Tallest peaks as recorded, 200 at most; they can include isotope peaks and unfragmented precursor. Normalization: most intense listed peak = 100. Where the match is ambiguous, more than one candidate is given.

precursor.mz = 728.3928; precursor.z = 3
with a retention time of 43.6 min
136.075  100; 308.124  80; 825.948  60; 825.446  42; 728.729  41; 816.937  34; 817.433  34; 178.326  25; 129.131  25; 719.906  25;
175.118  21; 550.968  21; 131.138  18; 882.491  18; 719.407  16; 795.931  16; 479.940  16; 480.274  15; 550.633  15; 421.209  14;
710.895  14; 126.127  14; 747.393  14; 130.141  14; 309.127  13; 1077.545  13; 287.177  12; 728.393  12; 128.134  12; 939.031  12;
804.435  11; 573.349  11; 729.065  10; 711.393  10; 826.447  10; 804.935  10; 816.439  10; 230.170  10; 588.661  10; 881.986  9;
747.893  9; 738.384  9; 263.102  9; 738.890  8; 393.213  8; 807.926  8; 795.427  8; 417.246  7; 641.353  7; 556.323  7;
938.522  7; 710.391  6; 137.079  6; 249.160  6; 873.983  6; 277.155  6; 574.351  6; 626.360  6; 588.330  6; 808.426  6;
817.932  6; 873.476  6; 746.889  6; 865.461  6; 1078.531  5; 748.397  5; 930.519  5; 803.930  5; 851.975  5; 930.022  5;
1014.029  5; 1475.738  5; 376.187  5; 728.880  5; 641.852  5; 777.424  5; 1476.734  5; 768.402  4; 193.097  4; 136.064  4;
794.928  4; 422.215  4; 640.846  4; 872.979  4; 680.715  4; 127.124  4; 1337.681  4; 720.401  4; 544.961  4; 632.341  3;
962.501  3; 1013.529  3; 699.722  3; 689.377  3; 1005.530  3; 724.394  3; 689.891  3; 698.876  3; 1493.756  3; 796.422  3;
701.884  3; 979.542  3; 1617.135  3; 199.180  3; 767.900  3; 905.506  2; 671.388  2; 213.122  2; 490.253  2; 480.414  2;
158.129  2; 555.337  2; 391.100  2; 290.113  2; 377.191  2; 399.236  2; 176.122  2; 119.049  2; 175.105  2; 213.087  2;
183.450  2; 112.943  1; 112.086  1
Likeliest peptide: SGYLLPDTK[TMT6plex]AYGDRIER
Probability: 99%
Mods: a TMT 6/10/11-plex tag on K9
Precursor mass error: -0.9 ppm
Backbone bonds with an ion: 8 of 16
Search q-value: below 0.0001
Residues the ladder does not order: S1-Y3, P6-D7, T8-K9, A10-D13, I15-E16
Peaks accounted for: 136.075 [immonium Y], 308.124 [b3], 825.948 [y12 2+ iso1], 825.446 [y12 2+], 816.937 [y12-NH3 2+], 817.433 [y12-NH3 2+ iso1], 129.131 [tag reporter], 719.906 [y10 2+ iso1], 175.118 [y1], 131.138 [tag reporter], 882.491 [y13 2+ iso1], 719.407 [y10 2+], 421.209 [b4], 710.895 [b11-H2O 2+], 126.127 [tag reporter], 130.141 [tag reporter], 309.127 [b3 iso1], 287.177 [y4 2+], 728.393 [precursor 3+], 128.134 [tag reporter], 939.031 [y14 2+ iso1], 573.349 [y4], 711.393 [b11-H2O 2+ iso1], 826.447 [y12 2+ iso2], 816.439 [y12-H2O 2+], 230.170 [cleaved tag], 881.986 [y13 2+], 393.213 [a4], 417.246 [y3], 556.323 [y4-NH3], 938.522 [y14 2+], 137.079 [immonium Y iso1], 249.160 [int. YL-CO], 873.983 [y13-NH3 2+ iso1], 277.155 [int. YL], 574.351 [y4 iso1], 817.932 [y12-NH3 2+ iso2], 873.476 [y13-NH3 2+], 930.519 [y14-NH3 2+ iso1], 930.022 [y14-NH3 2+], 768.402 [y11-NH3 2+], 422.215 [b4 iso1], 872.979 [y13-H2O 2+], 127.124 [tag reporter], 720.401 [y10 2+ iso2], 671.388 [int. PDTK[TMT6plex]], 490.253 [y8 2+], 555.337 [y4-H2O], 290.113 [b3-H2O], 399.236 [y3-H2O], 176.122 [y1 iso1], 213.087 [int. PD], 112.086 [immonium R-NH3]

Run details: Source organism: Homo sapiens. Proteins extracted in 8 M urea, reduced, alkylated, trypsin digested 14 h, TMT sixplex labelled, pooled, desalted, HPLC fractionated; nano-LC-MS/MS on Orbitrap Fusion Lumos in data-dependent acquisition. Sample conditions: material: cultured cells. Proteins were subjected to digestion with trypsin. Instrument: Orbitrap Fusion Lumos; fragmentation: HCD.